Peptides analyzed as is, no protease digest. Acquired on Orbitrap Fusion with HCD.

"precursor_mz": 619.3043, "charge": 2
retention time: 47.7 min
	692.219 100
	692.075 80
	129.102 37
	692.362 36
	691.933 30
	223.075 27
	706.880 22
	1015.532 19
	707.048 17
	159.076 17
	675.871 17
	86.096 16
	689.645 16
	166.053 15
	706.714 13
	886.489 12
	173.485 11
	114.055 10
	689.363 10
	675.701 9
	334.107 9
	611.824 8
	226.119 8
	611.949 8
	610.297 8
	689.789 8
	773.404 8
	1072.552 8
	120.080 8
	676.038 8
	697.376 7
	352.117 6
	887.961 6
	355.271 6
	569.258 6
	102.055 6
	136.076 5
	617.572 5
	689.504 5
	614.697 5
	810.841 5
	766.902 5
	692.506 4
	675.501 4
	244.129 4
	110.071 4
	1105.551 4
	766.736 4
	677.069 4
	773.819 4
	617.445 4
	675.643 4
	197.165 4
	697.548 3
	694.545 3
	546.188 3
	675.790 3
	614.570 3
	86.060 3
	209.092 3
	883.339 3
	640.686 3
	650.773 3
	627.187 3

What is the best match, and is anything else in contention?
{"KLLSSEDIEGM[Oxidation]": "99%"}

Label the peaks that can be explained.
ion	m/z
immonium L/I	86.096
immonium E	102.055
y2-CH4SO	159.076
y1	166.053
y2	223.075
y3-H2O	334.107
y3	352.117
b3	355.271
precursor-H2O++	610.297
b7	773.404
y8	883.339
b8	886.489
b9	1015.532
b10	1072.552

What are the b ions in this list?
b3, b7, b8, b9 and b10.

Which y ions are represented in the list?
y1, y2, y3 and y8.